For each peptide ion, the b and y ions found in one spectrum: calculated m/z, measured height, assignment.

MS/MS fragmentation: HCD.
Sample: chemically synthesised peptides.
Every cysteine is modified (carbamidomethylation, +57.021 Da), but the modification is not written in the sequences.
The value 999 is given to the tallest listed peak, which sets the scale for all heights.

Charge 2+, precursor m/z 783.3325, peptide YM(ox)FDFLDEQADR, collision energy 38
175.12 [676] y1
311.11 [289] b2
489.24 [235] y4
573.20 [56] b4
618.28 [999] y5
733.31 [730] y6
846.40 [381] y7
993.46 [383] y8
1108.49 [192] y9
1255.56 [341] y10

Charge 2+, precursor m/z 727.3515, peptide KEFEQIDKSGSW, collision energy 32
205.10 [755] y1
258.14 [275] b2
292.13 [584] y2
349.15 [75] y3
405.21 [176] b3
436.18 [128] y4
534.26 [256] b4
553.28 [137] b9++
564.28 [601] y5
581.79 [180] b10++
625.31 [234] b11++
662.31 [222] b5
663.30 [69] y11++
679.30 [999] y6
775.40 [459] b6
792.39 [610] y7
890.43 [697] b7
920.45 [349] y8
1018.52 [281] b8
1049.49 [423] y9
1105.55 [99] b9
1162.57 [206] b10
1196.56 [793] y10
1249.61 [169] b11
1325.60 [402] y11

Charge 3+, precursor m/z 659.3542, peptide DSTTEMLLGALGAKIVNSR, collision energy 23
175.12 [10] y1
203.07 [153] b2
304.11 [55] b3
394.24 [20] y7++
405.16 [88] b4
422.75 [97] y8++
475.26 [41] y4
479.30 [54] y9++
514.81 [107] y10++
534.20 [130] b5
543.32 [825] y11++
588.35 [58] y5
599.87 [624] y12++
656.41 [628] y13++
665.24 [76] b6
721.93 [999] y14++
778.33 [91] b7
786.45 [886] y15++
836.97 [946] y16++
887.50 [426] y17++
891.41 [73] b8
1019.47 [20] b10

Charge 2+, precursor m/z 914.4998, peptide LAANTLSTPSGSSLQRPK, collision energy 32
147.11 [15] y1
185.13 [111] b2
244.17 [35] y2
256.17 [42] b3
370.21 [40] b4
400.27 [27] y3
471.26 [110] b5
528.33 [19] y4
528.79 [42] y10++
584.34 [33] b6
622.83 [23] y12++
728.44 [39] y6
729.90 [27] y14++
772.42 [23] b8
786.92 [28] y15++
822.44 [44] y16++
857.96 [22] y17++
872.49 [53] y8
959.53 [53] y9
1056.58 [999] y10
1157.63 [229] y11
1244.66 [601] y12
1357.74 [213] y13
1458.79 [64] y14
1572.83 [32] y15
1584.83 [16] b16

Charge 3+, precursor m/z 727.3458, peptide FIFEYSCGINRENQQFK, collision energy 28
147.11 [181] y1
261.16 [373] b2
294.18 [101] y2
408.23 [46] b3
422.24 [40] y3
537.27 [55] b4
550.30 [42] y4
617.32 [49] y10++
664.34 [57] y5
697.34 [119] y11++
700.33 [85] b5
740.85 [195] y12++
758.85 [37] b12++
793.38 [46] y6
822.38 [458] y13++
886.90 [300] y14++
960.44 [999] y15++
1016.98 [59] y16++
1233.63 [66] y10